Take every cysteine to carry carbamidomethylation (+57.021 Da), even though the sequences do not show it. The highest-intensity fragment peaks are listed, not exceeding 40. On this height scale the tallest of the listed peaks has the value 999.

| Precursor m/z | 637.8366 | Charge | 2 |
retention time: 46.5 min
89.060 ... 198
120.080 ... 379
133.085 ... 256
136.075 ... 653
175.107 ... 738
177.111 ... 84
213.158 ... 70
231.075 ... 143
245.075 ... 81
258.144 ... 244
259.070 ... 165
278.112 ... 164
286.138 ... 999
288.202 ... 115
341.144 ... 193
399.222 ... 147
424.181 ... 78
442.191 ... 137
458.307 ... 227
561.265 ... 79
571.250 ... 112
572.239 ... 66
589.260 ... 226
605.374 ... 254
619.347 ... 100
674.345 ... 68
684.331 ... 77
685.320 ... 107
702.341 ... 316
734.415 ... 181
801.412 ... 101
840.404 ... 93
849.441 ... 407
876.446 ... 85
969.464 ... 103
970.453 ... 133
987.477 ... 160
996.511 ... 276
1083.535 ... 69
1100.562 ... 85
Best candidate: DGLLPENTFIVG
Estimated probability: 80%
Next best: other - 20%
Interpreted peaks: 120.080 -> F immonium; 175.107 -> y2; 258.144 -> a3; 286.138 -> b3; 341.144 -> internal PEN; 399.222 -> b4; 442.191 -> internal PENT; 589.260 -> internal PENTF; 702.341 -> internal PENTFI; 840.404 -> b8; 876.446 -> y8; 969.464 -> b9-H2O; 970.453 -> b9-NH3; 987.477 -> b9; 1083.535 -> b10-NH3; 1100.562 -> b10

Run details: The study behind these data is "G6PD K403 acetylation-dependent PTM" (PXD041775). Taxonomy: Homo sapiens. Conditions of this sample: strain: HEK293T; material: immunoprecipitated Flag-tagged G6PD (gel band); extract: anti-Flag immunoprecipitation, in-gel tryptic digest. Digestion protease: trypsin. Mass spectrometer Q Exactive, fragmentation HCD.